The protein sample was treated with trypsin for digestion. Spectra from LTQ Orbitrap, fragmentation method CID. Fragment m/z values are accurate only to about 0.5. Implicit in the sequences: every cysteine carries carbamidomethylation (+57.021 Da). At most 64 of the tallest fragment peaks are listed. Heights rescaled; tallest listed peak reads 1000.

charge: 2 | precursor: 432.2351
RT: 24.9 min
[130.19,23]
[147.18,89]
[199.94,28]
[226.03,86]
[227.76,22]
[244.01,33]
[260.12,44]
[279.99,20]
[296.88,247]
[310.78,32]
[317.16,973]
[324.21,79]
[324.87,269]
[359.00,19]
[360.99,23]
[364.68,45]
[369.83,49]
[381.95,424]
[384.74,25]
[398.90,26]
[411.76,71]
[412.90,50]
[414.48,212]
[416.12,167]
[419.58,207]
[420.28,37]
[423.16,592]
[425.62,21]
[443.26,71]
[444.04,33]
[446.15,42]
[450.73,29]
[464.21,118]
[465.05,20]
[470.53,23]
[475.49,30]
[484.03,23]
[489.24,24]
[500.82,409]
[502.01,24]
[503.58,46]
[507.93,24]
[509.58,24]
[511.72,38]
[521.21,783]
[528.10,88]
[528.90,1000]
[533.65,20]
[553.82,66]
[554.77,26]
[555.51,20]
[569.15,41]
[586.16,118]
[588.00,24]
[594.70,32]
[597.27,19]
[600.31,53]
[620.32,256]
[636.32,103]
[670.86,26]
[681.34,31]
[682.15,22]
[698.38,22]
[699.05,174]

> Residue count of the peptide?
8 residues.

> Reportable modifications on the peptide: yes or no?
No, none to report.

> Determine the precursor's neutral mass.
862.456 Da, found by subtracting 1.00728 from the m/z and multiplying the difference by 2.

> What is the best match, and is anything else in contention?
ENVGFGLK
Estimated confidence: 99%
Not ruled out: nothing close

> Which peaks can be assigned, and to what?
147.18: y1, 226.03: b2-H2O, 244.01: b2, 260.12: y2, 317.16: y3, 423.16: precursor-H2O²⁺, 464.21: y4, 465.05: y4 isotope, 521.21: y5, 586.16: b6-H2O, 620.32: y6